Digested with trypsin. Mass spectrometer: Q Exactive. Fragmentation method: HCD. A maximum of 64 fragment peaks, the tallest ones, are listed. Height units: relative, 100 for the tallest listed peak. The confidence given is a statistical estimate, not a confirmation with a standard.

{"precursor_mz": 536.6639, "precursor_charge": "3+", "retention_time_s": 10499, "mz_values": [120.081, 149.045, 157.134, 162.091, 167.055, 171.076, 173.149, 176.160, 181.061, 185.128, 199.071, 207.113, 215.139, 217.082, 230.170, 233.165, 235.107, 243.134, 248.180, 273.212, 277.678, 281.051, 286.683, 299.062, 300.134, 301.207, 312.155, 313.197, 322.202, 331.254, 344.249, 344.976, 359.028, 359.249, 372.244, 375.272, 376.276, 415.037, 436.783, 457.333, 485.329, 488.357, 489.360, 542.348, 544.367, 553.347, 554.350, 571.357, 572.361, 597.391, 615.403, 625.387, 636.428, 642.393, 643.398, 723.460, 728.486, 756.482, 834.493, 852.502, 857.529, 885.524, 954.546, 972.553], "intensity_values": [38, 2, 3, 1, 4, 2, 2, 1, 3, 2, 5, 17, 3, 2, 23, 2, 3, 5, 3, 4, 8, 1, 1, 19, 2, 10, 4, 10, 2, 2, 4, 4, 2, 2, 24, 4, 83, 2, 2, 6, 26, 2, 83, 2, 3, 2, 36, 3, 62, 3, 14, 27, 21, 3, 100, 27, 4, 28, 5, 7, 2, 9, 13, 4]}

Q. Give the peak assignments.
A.
ion	m/z
b5	643.398
y2	489.360
y1	376.276
b4	572.361
imm. F	120.081
b4-H2O	554.350
b6	756.482
b5-H2O	625.387
y4	723.460
b3	485.329
b2	372.244
whole tag	230.170
y3	636.428
internal SF-CO	207.113
a5	615.403
b8-H2O	954.546
b1	301.207
b7	885.524
y5	852.502
a3	457.333
y5-H2O	834.493
internal ES-H2O	199.071
internal LE	243.134
a6	728.486
a1	273.212
a2	344.249
b8	972.553
internal SF	235.107
a4	544.367
internal LE-CO	215.139
internal AL-CO	157.134
internal AL	185.128
a7	857.529
y1-NH3	359.249
internal ES	217.082

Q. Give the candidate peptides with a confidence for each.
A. {"[+229.1629]-AALSALESFLK[+229.1629]": "99%"}

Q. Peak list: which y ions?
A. y1, y2, y3, y4 and y5.

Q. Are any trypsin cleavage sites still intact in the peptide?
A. It has none.